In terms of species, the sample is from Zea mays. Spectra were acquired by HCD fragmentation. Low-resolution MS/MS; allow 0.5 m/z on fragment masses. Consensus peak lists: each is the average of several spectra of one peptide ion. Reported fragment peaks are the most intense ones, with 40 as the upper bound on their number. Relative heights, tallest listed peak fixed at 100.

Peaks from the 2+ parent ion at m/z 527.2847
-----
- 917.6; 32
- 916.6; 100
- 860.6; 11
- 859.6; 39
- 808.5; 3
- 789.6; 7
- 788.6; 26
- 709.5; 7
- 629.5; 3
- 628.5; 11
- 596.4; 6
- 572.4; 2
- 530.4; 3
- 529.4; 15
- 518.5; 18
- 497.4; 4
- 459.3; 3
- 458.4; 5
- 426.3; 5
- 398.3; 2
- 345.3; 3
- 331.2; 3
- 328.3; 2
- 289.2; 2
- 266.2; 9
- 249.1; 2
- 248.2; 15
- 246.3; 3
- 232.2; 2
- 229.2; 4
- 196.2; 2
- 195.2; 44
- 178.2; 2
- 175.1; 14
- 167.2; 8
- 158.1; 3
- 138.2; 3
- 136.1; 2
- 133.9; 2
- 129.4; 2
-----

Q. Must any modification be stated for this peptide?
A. Yes, report carbamidomethylation on C4.

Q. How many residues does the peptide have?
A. Length: 10 residues.

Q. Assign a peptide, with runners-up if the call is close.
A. HGAC[+57.0215]VALVAR
Match confidence: 99%

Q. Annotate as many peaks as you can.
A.
ion	m/z
y1-NH3	158.1
a2	167.2
y1	175.1
b2-NH3	178.2
b2	195.2
y2-NH3	229.2
y2	246.3
b3-H2O	248.2
b3	266.2
y3-NH3	328.3
y3	345.3
a4	398.3
b4	426.3
y4	458.4
a5	497.4
p-H2O^2+	518.5
y5	529.4
y5 M+1	530.4
b6	596.4
y6	628.5
y6 M+1	629.5
b7	709.5
y7	788.6
y7 M+1	789.6
b8	808.5
y8	859.6
y8 M+1	860.6
y9	916.6
y9 M+1	917.6